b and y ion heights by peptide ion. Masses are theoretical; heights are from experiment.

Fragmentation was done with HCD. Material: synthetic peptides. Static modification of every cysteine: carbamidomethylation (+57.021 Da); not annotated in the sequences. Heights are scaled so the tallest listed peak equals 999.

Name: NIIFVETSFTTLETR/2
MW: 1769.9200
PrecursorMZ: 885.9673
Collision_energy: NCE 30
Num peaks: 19
175.119 40 y1
228.134 939 b2
276.167 180 y2
341.218 689 b3
405.209 100 y3
488.287 190 b4
518.293 50 y4
587.355 60 b5
619.341 110 y5
716.398 40 b6
720.389 190 y6
817.445 20 b7
867.457 260 y7
954.489 340 y8
1055.537 599 y9
1184.579 909 y10
1283.648 679 y11
1430.716 999 y12
1543.800 310 y13

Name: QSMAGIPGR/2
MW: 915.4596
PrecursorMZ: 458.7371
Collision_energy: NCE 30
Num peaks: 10
175.119 110 y1
216.098 130 b2
232.140 20 y2
329.193 999 y3
347.138 70 b3
442.277 110 y4
499.299 809 y5
570.336 699 y6
701.376 569 y7
788.408 190 y8

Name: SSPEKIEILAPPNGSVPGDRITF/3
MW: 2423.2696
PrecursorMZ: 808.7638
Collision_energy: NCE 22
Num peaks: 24
166.086 10 y1
403.214 80 y7++
499.282 30 b9++
534.800 40 b10++
583.327 20 b11++
630.323 10 y12++
642.346 10 b6
678.849 999 y13++
714.367 80 y14++
717.385 20 b14++
760.901 20 b15++
770.910 10 y15++
771.388 20 b7
805.420 260 y7
810.436 80 b16++
884.472 40 b8
904.489 10 y8
997.556 50 b9
1048.542 20 y10
1068.594 380 b10
1125.610 20 y21++
1259.638 40 y12
1356.691 40 y13
1619.864 10 b16

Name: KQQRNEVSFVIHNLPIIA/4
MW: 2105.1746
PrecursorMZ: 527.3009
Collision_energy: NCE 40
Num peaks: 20
203.139 150 y2
392.707 50 b6++
442.241 70 b7++
485.757 40 b8++
489.600 340 b12+++
527.615 999 b13+++
559.291 190 b9++
565.309 160 b14+++
597.660 20 b15+++
608.825 360 b10++
665.367 350 b11++
733.897 160 b12++
784.406 20 b6
790.918 250 b13++
847.460 130 b14++
883.474 30 b7
952.529 10 b16++
1117.575 20 b9
1216.643 40 b10
1329.727 40 b11

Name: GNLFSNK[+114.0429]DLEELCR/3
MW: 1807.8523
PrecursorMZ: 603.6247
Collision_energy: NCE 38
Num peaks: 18
172.072 979 b2
175.119 310 y1
285.156 230 b3
335.150 370 y2
448.234 529 y3
577.276 859 y4
588.788 100 y8++
633.299 20 b6
645.809 30 y9++
706.319 999 y5
762.859 10 y11++
819.403 629 y6
934.430 769 y7
990.464 30 b8
1176.568 130 y8
1290.611 30 y9
1361.633 10 b11
1377.643 50 y10

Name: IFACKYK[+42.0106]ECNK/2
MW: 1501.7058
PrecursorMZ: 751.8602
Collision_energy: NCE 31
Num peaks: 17
147.113 100 y1
261.160 799 b2
332.197 230 b3
421.186 230 y3
506.250 80 y7++
550.229 250 y4
586.265 450 y8++
621.786 889 b9++
695.318 999 y10++
720.334 410 y5
783.386 90 b6
883.398 759 y6
953.491 100 b7
1011.493 450 y7
1171.523 390 y8
1242.565 709 b9
1389.629 70 y10

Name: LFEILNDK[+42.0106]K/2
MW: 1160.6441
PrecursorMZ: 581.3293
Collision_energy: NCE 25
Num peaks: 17
147.113 30 y1
261.160 549 b2
317.218 100 y2
330.190 20 y5++
390.202 420 b3
432.245 70 y3
451.253 50 y7++
503.286 170 b4
524.787 120 y8++
546.288 340 y4
616.370 50 b5
659.372 539 y5
772.456 440 y6
845.440 20 b7
901.499 999 y7
1015.546 10 b8
1048.567 140 y8

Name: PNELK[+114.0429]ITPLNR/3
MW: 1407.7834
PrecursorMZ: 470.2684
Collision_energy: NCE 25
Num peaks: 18
175.119 10 y1
212.103 30 b2
250.153 150 y4++
289.162 20 y2
300.677 60 y5++
341.146 60 b3
348.687 70 b5++
402.246 40 y3
405.229 30 b6++
454.230 120 b4
455.753 190 b7++
478.288 20 y7++
499.299 999 y4
600.346 220 y5
696.367 140 b5
713.430 70 y6
809.452 60 b6
910.499 20 b7

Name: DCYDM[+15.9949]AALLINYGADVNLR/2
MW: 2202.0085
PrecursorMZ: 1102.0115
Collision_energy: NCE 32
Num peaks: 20
175.119 170 y1
276.065 130 b2
288.203 40 y2
402.246 70 y3
439.128 100 b3
501.314 350 y4
554.155 150 b4
616.341 130 y5
687.378 50 y6
744.400 360 y7
772.228 150 b6
843.265 170 b7
907.463 250 y8
956.349 190 b8
1021.506 959 y9
1134.590 999 y10
1247.674 919 y11
1360.758 589 y12
1431.795 390 y13
1502.833 200 y14

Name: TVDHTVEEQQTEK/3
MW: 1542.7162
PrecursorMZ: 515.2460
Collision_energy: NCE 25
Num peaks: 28
147.113 70 y1
201.123 240 b2
276.155 50 y2
277.632 60 b5++
317.164 40 y5++
327.166 60 b6++
377.203 150 y3
381.685 30 y6++
391.688 110 b7++
446.206 30 y7++
453.209 60 b4
456.209 90 b8++
505.262 200 y4
520.238 60 b9++
554.257 130 b5
614.794 40 y10++
633.320 220 y5
634.791 30 b11++
653.325 150 b6
672.307 999 y11++
721.842 200 y12++
762.363 260 y6
782.368 170 b7
891.405 240 y7
911.411 80 b8
990.474 40 y8
1039.469 20 b9
1091.521 60 y9

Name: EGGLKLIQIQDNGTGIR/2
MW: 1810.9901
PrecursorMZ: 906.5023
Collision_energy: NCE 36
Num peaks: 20
175.119 260 y1
187.071 30 b2
244.093 400 b3
345.224 70 y3
357.177 240 b4
446.272 30 y4
485.272 100 b5
503.294 110 y5
598.356 400 b6
617.337 819 y6
711.440 130 b7
728.418 40 y13++
732.363 220 y7
839.499 40 b8
860.422 490 y8
973.506 539 y9
1101.565 959 y10
1214.649 999 y11
1327.733 679 y12
1455.828 120 y13

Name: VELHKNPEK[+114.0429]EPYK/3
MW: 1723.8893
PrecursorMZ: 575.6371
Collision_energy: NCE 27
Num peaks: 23
147.113 150 y1
229.118 549 b2
310.176 40 y2
342.202 50 b3
361.203 60 b6++
407.229 240 y3
474.251 200 b8++
479.261 80 b4
502.756 410 y7++
536.271 90 y4
595.320 100 b9++
607.356 100 b5
623.825 260 y9++
659.841 130 b10++
692.354 639 y10++
721.399 160 b6
748.896 999 y11++
778.409 290 y5
789.899 160 b12++
813.418 420 y12++
1004.505 280 y7
1118.548 120 y8
1246.643 100 y9

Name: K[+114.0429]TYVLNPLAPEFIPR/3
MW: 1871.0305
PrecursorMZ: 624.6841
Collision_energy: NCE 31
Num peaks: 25
175.119 20 y1
272.172 60 y2
344.193 10 b2
360.208 20 b5++
379.713 380 y6++
385.256 30 y3
415.232 50 y7++
417.229 120 b6++
465.756 140 b7++
507.256 20 b3
520.300 40 y9++
522.298 20 b8++
532.324 180 y4
606.325 110 b4
661.367 100 y5
719.409 110 b5
758.420 999 y6
815.454 30 y14++
829.457 440 y7
833.452 699 b6
930.504 20 b7
942.541 30 y8
1039.594 40 y9
1043.588 20 b8
1114.625 50 b9

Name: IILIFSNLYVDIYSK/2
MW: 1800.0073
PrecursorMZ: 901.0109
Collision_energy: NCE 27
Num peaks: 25
147.113 30 y1
227.175 819 b2
234.145 110 y2
340.259 999 b3
397.208 210 y3
453.344 200 b4
510.292 90 y4
600.412 60 b5
625.319 230 y5
674.843 40 y11++
687.444 20 b6
724.388 170 y6
731.385 30 y12++
787.927 50 y13++
801.487 60 b7
887.451 380 y7
914.571 80 b8
1000.535 150 y8
1077.634 30 b9
1114.578 210 y9
1201.610 500 y10
1291.730 20 b11
1348.678 869 y11
1461.762 260 y12
1574.846 170 y13